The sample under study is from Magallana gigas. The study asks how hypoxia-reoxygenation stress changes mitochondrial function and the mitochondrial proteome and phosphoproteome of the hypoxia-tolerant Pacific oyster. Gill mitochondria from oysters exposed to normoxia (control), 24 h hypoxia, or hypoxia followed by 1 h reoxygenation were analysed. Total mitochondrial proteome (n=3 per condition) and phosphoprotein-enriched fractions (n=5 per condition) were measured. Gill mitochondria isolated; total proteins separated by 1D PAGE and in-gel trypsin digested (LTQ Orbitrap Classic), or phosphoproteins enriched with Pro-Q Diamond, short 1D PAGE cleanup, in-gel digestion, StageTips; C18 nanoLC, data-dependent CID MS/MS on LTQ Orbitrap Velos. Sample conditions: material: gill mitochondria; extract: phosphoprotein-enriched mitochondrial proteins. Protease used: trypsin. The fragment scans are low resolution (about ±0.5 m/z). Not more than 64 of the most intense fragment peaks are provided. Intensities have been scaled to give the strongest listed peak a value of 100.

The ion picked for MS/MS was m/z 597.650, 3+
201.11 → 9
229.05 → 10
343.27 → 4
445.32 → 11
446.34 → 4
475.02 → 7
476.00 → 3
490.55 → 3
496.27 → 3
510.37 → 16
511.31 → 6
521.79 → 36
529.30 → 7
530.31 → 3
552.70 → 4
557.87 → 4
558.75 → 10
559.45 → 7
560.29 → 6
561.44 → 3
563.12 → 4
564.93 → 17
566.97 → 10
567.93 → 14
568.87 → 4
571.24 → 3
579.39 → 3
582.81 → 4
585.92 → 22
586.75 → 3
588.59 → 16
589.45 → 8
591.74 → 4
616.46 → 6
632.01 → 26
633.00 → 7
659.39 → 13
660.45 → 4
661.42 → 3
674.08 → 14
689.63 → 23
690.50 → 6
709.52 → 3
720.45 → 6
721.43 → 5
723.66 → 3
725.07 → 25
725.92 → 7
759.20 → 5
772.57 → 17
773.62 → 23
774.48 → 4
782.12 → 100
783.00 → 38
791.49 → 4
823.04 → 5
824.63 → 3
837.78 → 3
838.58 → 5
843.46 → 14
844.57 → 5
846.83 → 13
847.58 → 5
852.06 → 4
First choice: VENADKPGHAIVDVAQK - 99%
Mods: none; Chemical formula: C77H127N23O26; Calculated mass: 1789.9323 Da; Backbone bonds with an ion: 12 of 16; Observed mass: 1789.928 Da
Marked peaks: 201.11 a2, 229.05 b2, 343.27 b3, 445.32 y4, 446.34 y4 isotope, 510.37 b10^2+ or y10-18^2+, 521.79 y15^3+, 529.30 b5, 530.31 b5 isotope, 564.93 y16^3+, 566.97 b11^2+, 567.93 y11^2+, 616.46 b12^2+, 632.01 y12^2+, 659.39 y6, 660.45 y6 isotope, 674.08 b13^2+, 689.63 y13^2+, 725.07 y14^2+, 772.57 y7, 782.12 y15^2+, 823.04 b16^2+, 843.46 y8, 844.57 y8 isotope, 846.83 y16^2+